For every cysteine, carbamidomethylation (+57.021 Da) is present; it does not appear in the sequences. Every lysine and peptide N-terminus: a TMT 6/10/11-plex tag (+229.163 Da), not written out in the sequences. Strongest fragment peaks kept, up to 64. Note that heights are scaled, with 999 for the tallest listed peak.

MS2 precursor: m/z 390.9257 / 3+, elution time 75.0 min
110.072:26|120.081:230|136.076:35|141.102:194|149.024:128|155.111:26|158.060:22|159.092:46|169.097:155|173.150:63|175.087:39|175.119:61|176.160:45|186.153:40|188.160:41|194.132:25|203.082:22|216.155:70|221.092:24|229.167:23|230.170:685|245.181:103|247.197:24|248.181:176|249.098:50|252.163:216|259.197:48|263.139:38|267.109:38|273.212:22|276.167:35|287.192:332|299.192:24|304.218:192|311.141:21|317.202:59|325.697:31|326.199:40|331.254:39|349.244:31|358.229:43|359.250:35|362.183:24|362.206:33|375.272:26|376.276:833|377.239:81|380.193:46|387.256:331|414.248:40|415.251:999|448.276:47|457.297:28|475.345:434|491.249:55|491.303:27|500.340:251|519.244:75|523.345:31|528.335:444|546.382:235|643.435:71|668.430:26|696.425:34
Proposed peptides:
- GQLPAVK, probability 99%
Elemental formula: C48[13C]8H97N11[15N]2O13 | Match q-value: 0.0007 | Precursor neutral mass: 1169.755 Da | Order not shown by the fragments: none
Peak annotations:
* 141.102 = PA-CO internal
* 169.097 = PA internal
* 230.170 = whole tag
* 259.197 = a1
* 287.192 = b1
* 359.250 = y1-NH3
* 376.276 = y1
* 387.256 = a2
* 415.251 = b2
* 475.345 = y2
* 500.340 = a3
* 528.335 = b3
* 546.382 = y3
* 643.435 = y4
* 668.430 = a5
* 696.425 = b5

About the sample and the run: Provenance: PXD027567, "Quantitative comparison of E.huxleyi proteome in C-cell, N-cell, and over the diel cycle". The sample was taken from Emiliania huxleyi. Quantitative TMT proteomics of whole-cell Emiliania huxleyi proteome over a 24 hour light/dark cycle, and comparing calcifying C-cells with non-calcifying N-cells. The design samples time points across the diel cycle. Cells sonicated in SDS buffer, FASP/on-filter tryptic digest, TMT labelling, C18 desalting; nanoLC (EASY-nLC 1000, C18, 4 h gradient) on Q Exactive HF. Protein digestion was performed with trypsin. Fragment spectra were generated by HCD and measured on Q Exactive HF.